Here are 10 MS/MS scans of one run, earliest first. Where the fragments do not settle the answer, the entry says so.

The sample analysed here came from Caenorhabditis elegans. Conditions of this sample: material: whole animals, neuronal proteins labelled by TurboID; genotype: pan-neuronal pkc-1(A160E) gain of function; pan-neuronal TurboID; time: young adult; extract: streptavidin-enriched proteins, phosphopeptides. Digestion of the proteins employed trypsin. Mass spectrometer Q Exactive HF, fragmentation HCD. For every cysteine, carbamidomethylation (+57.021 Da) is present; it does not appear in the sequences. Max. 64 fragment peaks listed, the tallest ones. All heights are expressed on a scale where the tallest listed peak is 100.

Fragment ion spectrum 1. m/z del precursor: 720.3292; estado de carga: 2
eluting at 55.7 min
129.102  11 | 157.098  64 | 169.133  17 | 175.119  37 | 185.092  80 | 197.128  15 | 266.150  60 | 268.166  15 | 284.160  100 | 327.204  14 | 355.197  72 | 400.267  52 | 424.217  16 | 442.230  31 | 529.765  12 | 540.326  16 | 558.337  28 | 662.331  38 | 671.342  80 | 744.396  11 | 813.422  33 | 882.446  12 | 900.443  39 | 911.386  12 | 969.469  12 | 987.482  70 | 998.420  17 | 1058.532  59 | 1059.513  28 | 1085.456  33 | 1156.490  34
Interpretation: SPVASSS[Phospho]ADASPKR (favoured, 75%); alternatively SPVASSSADAS[Phospho]PKR (outside chance, 25%)
Taxon: Caenorhabditis elegans
Peak labels, taking the likeliest candidate:
129.102  11 = ? | 157.098  64 = a2 | 169.133  17 = int PV-CO | 175.119  37 = y1 | 185.092  80 = b2 | 197.128  15 = int PV | 266.150  60 = b3-H2O | 268.166  15 = int PVA | 284.160  100 = b3 | 327.204  14 = a4 | 355.197  72 = b4 | 400.267  52 = y3 | 424.217  16 = b5-H2O | 442.230  31 = b5 | 529.765  12 = y11-H3PO4++ | 540.326  16 = y5-H2O | 558.337  28 = y5 | 662.331  38 = ? | 671.342  80 = precursor-H3PO4++ | 744.396  11 = y7 | 813.422  33 = y8-H3PO4 | 882.446  12 = ? | 900.443  39 = y9-H3PO4 | 911.386  12 = y8 | 969.469  12 = ? | 987.482  70 = y10-H3PO4 | 998.420  17 = y9 | 1058.532  59 = y11-H3PO4 | 1059.513  28 = ? | 1085.456  33 = y10 | 1156.490  34 = y11

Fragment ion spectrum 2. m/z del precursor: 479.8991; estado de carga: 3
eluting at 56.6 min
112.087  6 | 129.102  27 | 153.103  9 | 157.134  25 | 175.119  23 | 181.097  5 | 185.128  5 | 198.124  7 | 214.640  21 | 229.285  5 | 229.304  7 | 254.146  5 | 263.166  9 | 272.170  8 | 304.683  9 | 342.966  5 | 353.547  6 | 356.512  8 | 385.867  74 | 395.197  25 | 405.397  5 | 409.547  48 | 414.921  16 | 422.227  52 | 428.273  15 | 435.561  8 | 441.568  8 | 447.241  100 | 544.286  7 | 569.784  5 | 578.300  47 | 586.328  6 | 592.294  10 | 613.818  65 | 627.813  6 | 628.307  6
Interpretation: LAS[Phospho]KDSNVDRPR (secure, 99%)
Cleavages seen: 5 of 11
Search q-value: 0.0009
Taxon: Caenorhabditis elegans
Peak labels:
112.087  6 = immonium R-NH3 | 129.102  27 = ? | 153.103  9 = ? | 157.134  25 = a2 | 175.119  23 = y1 | 181.097  5 = ? | 185.128  5 = b2 | 198.124  7 = ? | 214.640  21 = y3++ | 229.285  5 = ? | 229.304  7 = ? | 254.146  5 = ? | 263.166  9 = ? | 272.170  8 = y2 | 304.683  9 = ? | 342.966  5 = ? | 353.547  6 = ? | 356.512  8 = ? | 385.867  74 = ? | 395.197  25 = ? | 405.397  5 = ? | 409.547  48 = ? | 414.921  16 = ? | 422.227  52 = y7++ | 428.273  15 = y3 | 435.561  8 = ? | 441.568  8 = ? | 447.241  100 = precursor-H3PO4+++ | 544.286  7 = ? | 569.784  5 = ? | 578.300  47 = y10-H3PO4++ | 586.328  6 = ? | 592.294  10 = ? | 613.818  65 = y11-H3PO4++ | 627.813  6 = ? | 628.307  6 = ?

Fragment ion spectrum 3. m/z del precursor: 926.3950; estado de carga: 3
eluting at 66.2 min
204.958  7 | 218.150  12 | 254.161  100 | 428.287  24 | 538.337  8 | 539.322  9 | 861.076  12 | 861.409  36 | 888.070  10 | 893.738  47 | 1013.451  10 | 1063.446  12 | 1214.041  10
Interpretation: not identified

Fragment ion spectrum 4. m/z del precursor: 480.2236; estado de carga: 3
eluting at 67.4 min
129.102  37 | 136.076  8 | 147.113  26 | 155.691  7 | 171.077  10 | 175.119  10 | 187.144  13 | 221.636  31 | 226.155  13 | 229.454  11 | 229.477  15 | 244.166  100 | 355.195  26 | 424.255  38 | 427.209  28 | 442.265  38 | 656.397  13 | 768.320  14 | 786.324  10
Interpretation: GDS[Phospho]RESATLPTPK (uncertain, 50%); alternatively GDSRES[Phospho]ATLPTPK (outside chance, 35%)
Taxon: Caenorhabditis elegans
Peak labels, taking the likeliest candidate:
129.102  37 = y1-H2O | 136.076  8 = ? | 147.113  26 = y1 | 155.691  7 = ? | 171.077  10 = ? | 175.119  10 = ? | 187.144  13 = ? | 221.636  31 = y4++ | 226.155  13 = y2-H2O | 229.454  11 = ? | 229.477  15 = ? | 244.166  100 = y2 | 355.195  26 = ? | 424.255  38 = y4-H2O | 427.209  28 = ? | 442.265  38 = y4 | 656.397  13 = y6 | 768.320  14 = ? | 786.324  10 = ?

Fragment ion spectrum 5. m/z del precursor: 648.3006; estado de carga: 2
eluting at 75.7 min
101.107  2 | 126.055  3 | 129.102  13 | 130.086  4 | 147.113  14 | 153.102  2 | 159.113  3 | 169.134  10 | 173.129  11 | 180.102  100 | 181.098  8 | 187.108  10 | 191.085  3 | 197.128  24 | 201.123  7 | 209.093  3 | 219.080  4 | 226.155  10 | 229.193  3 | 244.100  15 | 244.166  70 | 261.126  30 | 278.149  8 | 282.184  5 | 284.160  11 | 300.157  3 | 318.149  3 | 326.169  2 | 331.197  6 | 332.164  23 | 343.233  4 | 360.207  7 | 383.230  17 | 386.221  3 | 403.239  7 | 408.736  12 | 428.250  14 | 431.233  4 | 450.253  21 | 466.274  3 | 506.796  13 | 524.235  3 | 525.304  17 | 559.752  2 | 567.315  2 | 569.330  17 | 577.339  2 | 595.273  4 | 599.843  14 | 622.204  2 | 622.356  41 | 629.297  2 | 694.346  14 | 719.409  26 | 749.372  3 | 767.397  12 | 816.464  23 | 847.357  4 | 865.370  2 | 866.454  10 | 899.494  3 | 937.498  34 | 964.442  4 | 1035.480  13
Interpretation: LM[Oxidation]AVES[Phospho]PEVPK (secure, 99%)
Cleavages seen: 7 of 10
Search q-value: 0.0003
Taxon: Caenorhabditis elegans
Peak labels:
101.107  2 = immonium K | 126.055  3 = ? | 129.102  13 = y1-H2O | 130.086  4 = y1-NH3 | 147.113  14 = y1 | 153.102  2 = ? | 159.113  3 = ? | 169.134  10 = ? | 173.129  11 = ? | 180.102  100 = ? | 181.098  8 = ? | 187.108  10 = ? | 191.085  3 = ? | 197.128  24 = b2-CH4SO | 201.123  7 = ? | 209.093  3 = ? | 219.080  4 = ? | 226.155  10 = y2-H2O | 229.193  3 = ? | 244.100  15 = ? | 244.166  70 = y2 | 261.126  30 = b2 | 278.149  8 = ? | 282.184  5 = ? | 284.160  11 = ? | 300.157  3 = int AVE | 318.149  3 = int M[Oxidation]AV | 326.169  2 = int PEV | 331.197  6 = ? | 332.164  23 = b3 | 343.233  4 = y3 | 360.207  7 = ? | 383.230  17 = ? | 386.221  3 = ? | 403.239  7 = a4 | 408.736  12 = ? | 428.250  14 = ? | 431.233  4 = b4 | 450.253  21 = ? | 466.274  3 = ? | 506.796  13 = ? | 524.235  3 = ? | 525.304  17 = ? | 559.752  2 = ? | 567.315  2 = ? | 569.330  17 = y5 | 577.339  2 = ? | 595.273  4 = ? | 599.843  14 = ? | 622.204  2 = ? | 622.356  41 = ? | 629.297  2 = b6-H3PO4 | 694.346  14 = ? | 719.409  26 = ? | 749.372  3 = ? | 767.397  12 = y7-H3PO4 | 816.464  23 = ? | 847.357  4 = y7-H2O | 865.370  2 = y7 | 866.454  10 = y8-H3PO4 | 899.494  3 = ? | 937.498  34 = y9-H3PO4 | 964.442  4 = y8 | 1035.480  13 = y9

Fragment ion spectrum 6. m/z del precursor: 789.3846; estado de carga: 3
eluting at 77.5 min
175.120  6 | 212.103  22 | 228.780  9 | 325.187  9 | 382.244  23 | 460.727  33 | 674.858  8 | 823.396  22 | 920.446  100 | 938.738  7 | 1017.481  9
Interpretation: KLAS[Phospho]PDSQKSPNLPPSDYVSR (uncertain, 40%); alternatively KLASPDSQKS[Phospho]PNLPPSDYVSR (outside chance, 15%)
Peak labels, taking the likeliest candidate:
175.120  6 = y1 | 212.103  22 = int PN | 228.780  9 = ? | 325.187  9 = int PNL | 382.244  23 = b4-H3PO4 | 460.727  33 = y8++ | 674.858  8 = b13-H3PO4++ | 823.396  22 = y7 | 920.446  100 = y8 | 938.738  7 = ? | 1017.481  9 = b9-H2O

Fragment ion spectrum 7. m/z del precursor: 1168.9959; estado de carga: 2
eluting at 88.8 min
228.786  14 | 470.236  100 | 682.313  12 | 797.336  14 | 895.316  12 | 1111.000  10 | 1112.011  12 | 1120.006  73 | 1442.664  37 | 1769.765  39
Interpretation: RTET[Phospho]PDDGEYAPYAGTGPGFR (uncertain, 60%)
Peak labels:
228.786  14 = ? | 470.236  100 = b4-H3PO4 | 682.313  12 = b6-H3PO4 | 797.336  14 = b7-H3PO4 | 895.316  12 = b7 | 1111.000  10 = ? | 1112.011  12 = ? | 1120.006  73 = precursor-H3PO4++ | 1442.664  37 = y14 | 1769.765  39 = y17

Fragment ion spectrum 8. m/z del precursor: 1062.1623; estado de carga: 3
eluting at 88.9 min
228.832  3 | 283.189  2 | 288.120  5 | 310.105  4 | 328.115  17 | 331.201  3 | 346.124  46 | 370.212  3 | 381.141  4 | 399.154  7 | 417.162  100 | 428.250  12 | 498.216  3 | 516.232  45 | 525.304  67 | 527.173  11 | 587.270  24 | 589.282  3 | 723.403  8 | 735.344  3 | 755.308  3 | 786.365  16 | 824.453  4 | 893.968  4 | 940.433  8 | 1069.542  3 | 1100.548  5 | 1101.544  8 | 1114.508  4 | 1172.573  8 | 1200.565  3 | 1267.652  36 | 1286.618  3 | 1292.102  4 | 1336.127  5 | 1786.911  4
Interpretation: [Acetyl]-SSEAVAQATAATTS[Phospho]PEHGVPTSSATPTPPPSK (favoured, 70%); alternatively [Acetyl]-SSEAVAQATAAT[Phospho]TSPEHGVPTSSATPTPPPSK (outside chance, 10%); alternatively [Acetyl]-SSEAVAQATAATT[Phospho]SPEHGVPTSSATPTPPPSK (outside chance, 10%)
Taxon: Caenorhabditis elegans
Peak labels, taking the likeliest candidate:
228.832  3 = ? | 283.189  2 = ? | 288.120  5 = int SEA | 310.105  4 = ? | 328.115  17 = b3-H2O | 331.201  3 = y3 | 346.124  46 = b3 | 370.212  3 = ? | 381.141  4 = ? | 399.154  7 = b4-H2O | 417.162  100 = b4 | 428.250  12 = y4 | 498.216  3 = b5-H2O | 516.232  45 = b5 | 525.304  67 = y5 | 527.173  11 = ? | 587.270  24 = b6 | 589.282  3 = ? | 723.403  8 = y7 | 735.344  3 = ? | 755.308  3 = ? | 786.365  16 = b8 | 824.453  4 = y8 | 893.968  4 = y18++ | 940.433  8 = b10-H2O | 1069.542  3 = y11 | 1100.548  5 = y23-H3PO4++ | 1101.544  8 = ? | 1114.508  4 = ? | 1172.573  8 = ? | 1200.565  3 = ? | 1267.652  36 = y13 | 1286.618  3 = ? | 1292.102  4 = ? | 1336.127  5 = ? | 1786.911  4 = y18

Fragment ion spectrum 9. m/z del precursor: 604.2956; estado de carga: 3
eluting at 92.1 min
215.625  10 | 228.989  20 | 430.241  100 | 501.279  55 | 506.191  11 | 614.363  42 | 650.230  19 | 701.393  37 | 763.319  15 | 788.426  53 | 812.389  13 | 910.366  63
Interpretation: RES[Phospho]QSIELSSLAPGTR (favoured, 70%); alternatively RESQS[Phospho]IELSSLAPGTR (outside chance, 20%)
Peak labels, taking the likeliest candidate:
215.625  10 = y4++ | 228.989  20 = ? | 430.241  100 = y4 | 501.279  55 = y5 | 506.191  11 = ? | 614.363  42 = y6 | 650.230  19 = b5-H2O | 701.393  37 = y7 | 763.319  15 = b6-H2O | 788.426  53 = y8 | 812.389  13 = b7-H3PO4 | 910.366  63 = b7

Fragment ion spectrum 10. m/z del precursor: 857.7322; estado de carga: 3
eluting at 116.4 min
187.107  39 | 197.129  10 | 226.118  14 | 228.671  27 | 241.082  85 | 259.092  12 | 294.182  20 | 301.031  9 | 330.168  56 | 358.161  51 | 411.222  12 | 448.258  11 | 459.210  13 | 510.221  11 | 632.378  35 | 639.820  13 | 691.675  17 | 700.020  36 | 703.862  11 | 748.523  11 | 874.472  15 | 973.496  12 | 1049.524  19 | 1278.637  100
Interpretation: [Acetyl]-TDVTS[Phospho]PVVDEKPCFGANPQIFK (probable, 90%)
Cleavages seen: 9 of 21
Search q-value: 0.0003
Taxon: Caenorhabditis elegans
Peak labels:
187.107  39 = ? | 197.129  10 = int PV | 226.118  14 = int PQ | 228.671  27 = ? | 241.082  85 = b2-H2O | 259.092  12 = b2 | 294.182  20 = y2 | 301.031  9 = ? | 330.168  56 = a3 | 358.161  51 = b3 | 411.222  12 = int PVVD | 448.258  11 = ? | 459.210  13 = b4 | 510.221  11 = ? | 632.378  35 = y5 | 639.820  13 = y11++ | 691.675  17 = ? | 700.020  36 = ? | 703.862  11 = y12++ | 748.523  11 = ? | 874.472  15 = y8 | 973.496  12 = y17++ | 1049.524  19 = ? | 1278.637  100 = y11